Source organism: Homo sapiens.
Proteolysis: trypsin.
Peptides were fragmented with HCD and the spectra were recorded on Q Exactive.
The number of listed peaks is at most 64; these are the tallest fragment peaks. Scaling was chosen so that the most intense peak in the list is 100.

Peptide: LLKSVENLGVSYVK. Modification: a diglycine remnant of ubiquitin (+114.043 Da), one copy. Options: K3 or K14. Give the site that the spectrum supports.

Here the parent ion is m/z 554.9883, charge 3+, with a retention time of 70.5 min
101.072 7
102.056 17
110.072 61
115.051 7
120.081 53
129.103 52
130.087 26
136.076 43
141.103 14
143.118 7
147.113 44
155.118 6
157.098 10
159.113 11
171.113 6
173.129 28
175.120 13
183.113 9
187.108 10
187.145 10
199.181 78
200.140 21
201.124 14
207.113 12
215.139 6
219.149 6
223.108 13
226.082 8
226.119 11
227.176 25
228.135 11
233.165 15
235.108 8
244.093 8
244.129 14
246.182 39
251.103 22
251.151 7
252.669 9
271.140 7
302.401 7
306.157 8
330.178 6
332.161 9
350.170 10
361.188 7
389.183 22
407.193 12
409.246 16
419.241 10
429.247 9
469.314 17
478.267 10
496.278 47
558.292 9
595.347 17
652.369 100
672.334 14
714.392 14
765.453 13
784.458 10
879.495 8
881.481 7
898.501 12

Checked against y1 at 147.113, y2 at 246.182 and y4 at 496.278: K3 fits, no fit for K14. The site is K3: LLK[GG]SVENLGVSYVK.

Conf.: almost certain
Peaks accounted for: 102.056 immonium E, 129.103 y1-H2O, 130.087 y1-NH3, 136.076 immonium Y, 143.118 int LG-CO, 147.113 y1, 157.098 int GV, 159.113 int SV-CO, 171.113 int LG, 187.108 int SV, 199.181 a2, 200.140 int NL-CO, 223.108 int SY-CO, 226.082 int EN-H2O, 226.119 int GVS-H2O, 227.176 b2, 228.135 int NL, 244.093 int EN, 244.129 int GVS, 246.182 y2, 251.103 int SY, 330.178 int K[GG]S, 332.161 int VSY-H2O, 350.170 int VSY, 407.193 int GVSY, 409.246 y3, 429.247 int K[GG]SV, 469.314 b3, 478.267 y4-H2O, 496.278 y4, 558.292 int K[GG]SVE, 595.347 y5, 652.369 y6, 765.453 y7, 784.458 b6, 879.495 y8, 881.481 b7-NH3, 898.501 b7